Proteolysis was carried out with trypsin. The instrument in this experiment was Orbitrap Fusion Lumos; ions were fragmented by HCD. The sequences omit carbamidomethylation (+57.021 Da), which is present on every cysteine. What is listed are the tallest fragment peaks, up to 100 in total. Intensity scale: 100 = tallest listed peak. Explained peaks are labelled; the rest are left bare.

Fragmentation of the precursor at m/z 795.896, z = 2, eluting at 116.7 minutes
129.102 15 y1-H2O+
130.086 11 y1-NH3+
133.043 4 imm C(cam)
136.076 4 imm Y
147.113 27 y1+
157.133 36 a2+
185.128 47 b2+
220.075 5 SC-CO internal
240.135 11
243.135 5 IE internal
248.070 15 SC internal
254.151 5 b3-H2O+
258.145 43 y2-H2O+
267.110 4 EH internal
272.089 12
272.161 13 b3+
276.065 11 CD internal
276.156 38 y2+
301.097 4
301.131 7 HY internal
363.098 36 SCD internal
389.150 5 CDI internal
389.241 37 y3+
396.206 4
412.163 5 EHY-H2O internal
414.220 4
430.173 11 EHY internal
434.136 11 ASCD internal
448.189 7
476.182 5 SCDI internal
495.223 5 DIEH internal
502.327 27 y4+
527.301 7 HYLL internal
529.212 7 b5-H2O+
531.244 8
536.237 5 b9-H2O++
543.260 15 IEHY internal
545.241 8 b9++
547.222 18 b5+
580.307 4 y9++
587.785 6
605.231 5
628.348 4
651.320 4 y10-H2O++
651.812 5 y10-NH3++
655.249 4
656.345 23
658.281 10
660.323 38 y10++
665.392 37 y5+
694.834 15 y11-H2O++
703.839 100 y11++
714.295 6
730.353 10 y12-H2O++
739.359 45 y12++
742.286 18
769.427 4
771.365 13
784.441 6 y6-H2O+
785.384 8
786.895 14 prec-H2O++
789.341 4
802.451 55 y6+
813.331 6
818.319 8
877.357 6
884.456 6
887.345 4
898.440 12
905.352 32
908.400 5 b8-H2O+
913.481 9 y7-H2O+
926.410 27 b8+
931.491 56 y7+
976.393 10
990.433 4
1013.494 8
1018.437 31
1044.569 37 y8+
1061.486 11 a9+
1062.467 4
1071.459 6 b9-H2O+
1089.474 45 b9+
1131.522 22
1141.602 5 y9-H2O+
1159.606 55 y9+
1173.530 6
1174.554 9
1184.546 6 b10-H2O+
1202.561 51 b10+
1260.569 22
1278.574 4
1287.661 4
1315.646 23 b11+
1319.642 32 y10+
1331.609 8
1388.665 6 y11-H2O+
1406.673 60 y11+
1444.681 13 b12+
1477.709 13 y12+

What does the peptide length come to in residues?
The peptide is 13 residues long.

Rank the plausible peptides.
* LASCDIEHYLLEK 99%

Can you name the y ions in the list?
y1, y2, y3, y4, y5, y6, y7, y8, y9, y10, y11 and y12.

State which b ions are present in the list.
b2, b3, b5, b8, b9, b10, b11 and b12.